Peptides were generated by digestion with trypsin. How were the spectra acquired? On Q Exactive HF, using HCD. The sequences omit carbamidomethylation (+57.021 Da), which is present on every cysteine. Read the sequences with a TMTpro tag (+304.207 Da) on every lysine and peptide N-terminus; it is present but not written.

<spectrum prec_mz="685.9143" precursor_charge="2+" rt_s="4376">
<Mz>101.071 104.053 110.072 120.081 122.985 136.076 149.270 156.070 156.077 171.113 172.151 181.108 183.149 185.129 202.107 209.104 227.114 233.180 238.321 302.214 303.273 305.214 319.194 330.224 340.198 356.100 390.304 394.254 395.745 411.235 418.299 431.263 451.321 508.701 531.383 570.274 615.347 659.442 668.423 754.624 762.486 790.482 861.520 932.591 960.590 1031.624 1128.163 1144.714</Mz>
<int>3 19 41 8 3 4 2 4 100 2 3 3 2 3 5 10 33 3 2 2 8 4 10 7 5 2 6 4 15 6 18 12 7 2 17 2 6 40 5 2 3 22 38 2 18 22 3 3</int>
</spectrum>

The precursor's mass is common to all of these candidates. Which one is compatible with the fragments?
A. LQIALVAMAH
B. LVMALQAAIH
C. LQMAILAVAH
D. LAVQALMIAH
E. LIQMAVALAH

Pick E, LIQMAVALAH. Match counts for b and y ions: 5 for A, 6 for B, 5 for C, 6 for D and 12 for E.

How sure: 99%
Ions assigned:
imm Q: 101.071
imm M: 104.053
imm H: 110.072
y1: 156.077
internal AV: 171.113
internal AL: 185.129
y2-H2O: 209.104
y2: 227.114
whole tag: 305.214
y3: 340.198
a1: 390.304
y4: 411.235
b1: 418.299
b2: 531.383
b3: 659.442
a4: 762.486
b4: 790.482
b5: 861.520
a6: 932.591
b6: 960.590
b7: 1031.624
b8: 1144.714